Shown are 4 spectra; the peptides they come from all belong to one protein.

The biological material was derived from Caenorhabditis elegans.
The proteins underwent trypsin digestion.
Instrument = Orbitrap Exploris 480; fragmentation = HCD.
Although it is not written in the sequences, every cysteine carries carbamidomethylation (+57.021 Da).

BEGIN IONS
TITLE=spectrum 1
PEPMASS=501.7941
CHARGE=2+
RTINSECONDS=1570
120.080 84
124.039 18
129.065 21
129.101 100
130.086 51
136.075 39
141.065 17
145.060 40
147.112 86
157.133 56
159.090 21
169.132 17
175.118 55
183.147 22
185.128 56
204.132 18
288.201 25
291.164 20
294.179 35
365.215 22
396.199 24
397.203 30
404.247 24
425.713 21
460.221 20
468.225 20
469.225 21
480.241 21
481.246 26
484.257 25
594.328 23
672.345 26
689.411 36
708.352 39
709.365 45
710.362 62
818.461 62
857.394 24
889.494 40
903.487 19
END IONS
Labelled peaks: y1-H2O+ 129.101, y1+ 147.112, y8+ 818.461, a2+ 157.133, b2+ 185.128, y1-NH3+ 130.086, y9+ 889.494, y7+ 689.411, y4+ 404.247, y3+ 291.164, y2+ 204.132
Likeliest peptide: LAESVVISGK (0.99)

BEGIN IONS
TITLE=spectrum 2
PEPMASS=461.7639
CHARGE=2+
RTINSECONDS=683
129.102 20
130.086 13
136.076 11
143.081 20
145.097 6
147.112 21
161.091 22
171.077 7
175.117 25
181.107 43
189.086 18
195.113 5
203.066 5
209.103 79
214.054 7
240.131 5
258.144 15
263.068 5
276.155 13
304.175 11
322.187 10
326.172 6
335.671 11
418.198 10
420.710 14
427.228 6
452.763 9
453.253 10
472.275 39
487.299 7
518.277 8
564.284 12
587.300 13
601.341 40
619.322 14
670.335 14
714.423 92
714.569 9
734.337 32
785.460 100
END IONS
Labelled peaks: y7+ 785.460, y6+ 714.423, b2+ 209.103, a2+ 181.107, y5+ 601.341, y1+ 175.117, b5+ 564.284, b3-H2O+ 304.175, prec-NH3++ 453.253, b3+ 322.187, prec-H2O++ 452.763, y4+ 487.299, int AINQ 427.228
Likeliest peptide: HAINQIAR (0.99)

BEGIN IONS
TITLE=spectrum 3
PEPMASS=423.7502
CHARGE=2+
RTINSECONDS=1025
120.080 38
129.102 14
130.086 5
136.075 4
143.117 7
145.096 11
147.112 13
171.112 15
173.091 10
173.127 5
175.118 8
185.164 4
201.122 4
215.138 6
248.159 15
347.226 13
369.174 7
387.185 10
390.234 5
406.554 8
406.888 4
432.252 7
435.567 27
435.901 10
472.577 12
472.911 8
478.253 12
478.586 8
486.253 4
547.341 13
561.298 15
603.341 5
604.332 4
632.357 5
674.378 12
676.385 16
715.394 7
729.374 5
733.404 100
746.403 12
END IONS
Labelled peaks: y7+ 733.404, y6+ 676.385, y2+ 248.159, b2+ 171.112, y1-H2O+ 129.102, y3+ 347.226, y5+ 547.341, y1+ 147.112, int GETV 387.185, y7-H2O+ 715.394, a2+ 143.117, y4-NH3++ 215.138, y1-NH3+ 130.086, int TV-CO 173.127, int TV 201.122
Likeliest peptide: IGETVVTK (0.99)

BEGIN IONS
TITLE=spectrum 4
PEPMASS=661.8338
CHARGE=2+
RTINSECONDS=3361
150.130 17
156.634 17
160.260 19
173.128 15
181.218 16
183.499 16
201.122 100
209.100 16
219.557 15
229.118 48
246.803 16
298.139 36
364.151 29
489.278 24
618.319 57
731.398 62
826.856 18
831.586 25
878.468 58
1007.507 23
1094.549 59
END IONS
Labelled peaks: a2+ 201.122, y6+ 731.398, y9+ 1094.549, y7+ 878.468, y5+ 618.319, b2+ 229.118, b3-H2O+ 298.139, int SEF 364.151, y4+ 489.278, y8+ 1007.507
Likeliest peptide: DLSEFLESNLR (0.99)

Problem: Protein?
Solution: Condensin-2 complex subunit hcp-6 (hcp-6, Q95Y84).